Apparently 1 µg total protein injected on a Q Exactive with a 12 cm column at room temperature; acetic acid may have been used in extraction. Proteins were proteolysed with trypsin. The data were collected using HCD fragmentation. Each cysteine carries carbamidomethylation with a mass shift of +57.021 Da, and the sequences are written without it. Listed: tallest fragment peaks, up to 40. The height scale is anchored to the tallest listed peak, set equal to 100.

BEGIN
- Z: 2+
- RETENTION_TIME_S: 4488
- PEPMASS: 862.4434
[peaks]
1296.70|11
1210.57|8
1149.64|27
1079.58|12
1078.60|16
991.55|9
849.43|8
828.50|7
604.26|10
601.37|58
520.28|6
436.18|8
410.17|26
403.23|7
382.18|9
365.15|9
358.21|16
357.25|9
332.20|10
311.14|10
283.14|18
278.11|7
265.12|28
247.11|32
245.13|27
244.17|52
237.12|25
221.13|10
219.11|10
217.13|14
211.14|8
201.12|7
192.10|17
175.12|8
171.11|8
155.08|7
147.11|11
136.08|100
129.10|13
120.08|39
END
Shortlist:
* YTYFASYNIPFLPK (confidence 0.99)
Modifications: none; Molecular formula: C87H118N16O21; Precursor error: +3.8 ppm; Matched intensity: 84%; Cleavages seen: 10 of 13; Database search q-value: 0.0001
Ions assigned: y1 (147.11) | y2 (244.17) | y3 (357.25) | y5 (601.37) | y7 (828.50) | y8 (991.55) | y9 (1078.60) | y10 (1149.64) | y11 (1296.70) | b2 (265.12) | y1-H2O (129.10) | b2-H2O (247.11) | b3-H2O (410.17) | a2 (237.12) | internal-IP (211.14) | internal-PF-CO (217.13) | internal-FA (219.11) | internal-PF (245.13) | internal-YN (278.11) | internal-YF-CO (283.14) | internal-YF (311.14) | internal-IPF (358.21) | internal-SYN (365.15) | internal-YFA (382.18) | internal-ASYN (436.18) | immonium F (120.08) | immonium Y (136.08)